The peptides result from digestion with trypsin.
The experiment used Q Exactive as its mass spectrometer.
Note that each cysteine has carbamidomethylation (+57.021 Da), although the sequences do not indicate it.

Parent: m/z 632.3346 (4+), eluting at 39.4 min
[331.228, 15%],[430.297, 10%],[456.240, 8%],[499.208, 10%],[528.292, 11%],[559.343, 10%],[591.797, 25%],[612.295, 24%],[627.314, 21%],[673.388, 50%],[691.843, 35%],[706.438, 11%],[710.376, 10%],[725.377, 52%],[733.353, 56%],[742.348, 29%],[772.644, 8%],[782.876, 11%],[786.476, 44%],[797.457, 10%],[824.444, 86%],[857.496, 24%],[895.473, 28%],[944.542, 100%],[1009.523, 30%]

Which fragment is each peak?
y3 331.228, y4 430.297, y5 559.343, b10^2 591.797, b11^2 627.314, y6 673.388, b12^2 691.843, b13-18^2 733.353, b13^2 742.348, b14-18^2 782.876, y7 786.476, y8 857.496, y9 944.542

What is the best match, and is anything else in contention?
1. KSPSQAEKYYAETVSALNEVLAK	near certain, 99%

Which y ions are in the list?
y3, y4, y5, y6, y7, y8 and y9.

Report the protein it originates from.
Oxygen-evolving enhancer protein 3-1, chloroplastic (PSBQ1, Q9XFT3), residues 200 to 222; the same sequence is also encoded elsewhere (other genes: 3).

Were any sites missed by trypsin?
Missed sites: 2, after K1 and K8.

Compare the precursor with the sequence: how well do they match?
Error in ppm: +3.1 (calculated m/z 632.3326).